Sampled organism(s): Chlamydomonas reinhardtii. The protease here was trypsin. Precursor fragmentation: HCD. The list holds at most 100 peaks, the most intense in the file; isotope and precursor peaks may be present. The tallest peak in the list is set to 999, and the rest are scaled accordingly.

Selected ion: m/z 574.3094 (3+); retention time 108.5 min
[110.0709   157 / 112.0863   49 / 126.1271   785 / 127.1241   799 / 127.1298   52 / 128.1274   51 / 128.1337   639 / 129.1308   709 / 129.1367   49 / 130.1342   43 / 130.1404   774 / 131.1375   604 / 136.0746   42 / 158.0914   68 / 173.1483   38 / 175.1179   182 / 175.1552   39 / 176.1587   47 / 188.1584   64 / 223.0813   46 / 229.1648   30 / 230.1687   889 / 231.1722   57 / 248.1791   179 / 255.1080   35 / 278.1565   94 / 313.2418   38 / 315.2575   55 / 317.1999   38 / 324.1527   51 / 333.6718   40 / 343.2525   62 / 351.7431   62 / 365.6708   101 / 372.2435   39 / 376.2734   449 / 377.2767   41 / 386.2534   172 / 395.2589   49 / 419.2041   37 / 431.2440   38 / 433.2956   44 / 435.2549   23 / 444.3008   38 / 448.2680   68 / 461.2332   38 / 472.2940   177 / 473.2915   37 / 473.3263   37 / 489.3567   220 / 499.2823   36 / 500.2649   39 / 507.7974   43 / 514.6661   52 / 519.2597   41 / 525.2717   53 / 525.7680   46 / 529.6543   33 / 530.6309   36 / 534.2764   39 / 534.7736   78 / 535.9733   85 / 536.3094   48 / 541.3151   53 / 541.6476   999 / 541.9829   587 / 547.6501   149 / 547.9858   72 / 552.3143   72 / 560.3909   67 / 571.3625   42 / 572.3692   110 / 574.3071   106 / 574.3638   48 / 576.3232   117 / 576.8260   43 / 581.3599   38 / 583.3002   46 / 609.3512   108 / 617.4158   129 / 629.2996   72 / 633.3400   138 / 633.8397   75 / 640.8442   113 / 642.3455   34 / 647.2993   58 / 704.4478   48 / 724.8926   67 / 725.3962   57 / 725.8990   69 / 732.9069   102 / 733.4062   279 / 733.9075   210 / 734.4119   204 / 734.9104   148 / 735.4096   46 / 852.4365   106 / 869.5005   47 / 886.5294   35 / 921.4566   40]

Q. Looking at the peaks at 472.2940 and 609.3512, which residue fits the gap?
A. A residue mass of 137.0589, that of histidine (H), matches the observed gap of 137.0572.

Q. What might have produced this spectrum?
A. [TMT6plex]-LEHQDS[Phospho]LGRK[TMT6plex], high

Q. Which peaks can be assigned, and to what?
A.
376.2734,y1
351.7431,y4(2+)
343.2525,b1
472.2940,b2
609.3512,b3
852.4365,b5
572.3692,y3-17
386.2534,y5-98(2+)
886.5294,y6-98
507.7974,y7-98(2+)
576.3232,y8-98(2+)
640.8442,y9-98(2+)
921.4566,b6-98
461.2332,b6-98(2+)
315.2575,a1
444.3008,a2
581.3599,a3
541.6476,p-98(3+)
574.3071,p(3+)
110.0709,immonium H
112.0863,immonium R-17
230.1687,cleaved tag
126.1271,reporter ion
127.1241,reporter ion
127.1298,reporter ion
128.1274,reporter ion
128.1337,reporter ion
129.1308,reporter ion
129.1367,reporter ion
130.1342,reporter ion
130.1404,reporter ion
131.1375,reporter ion
231.1722,cleaved tag isotope
377.2767,y1 isotope
541.9829,p-98(3+) isotope
576.8260,y8-98(2+) isotope

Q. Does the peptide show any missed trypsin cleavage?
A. Yes; the enzyme missed 1, after R9.

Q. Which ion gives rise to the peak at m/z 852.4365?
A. The peak at m/z 852.4365 is the ion b5, which here means the first 5 residues (LEHQD), charge 1+.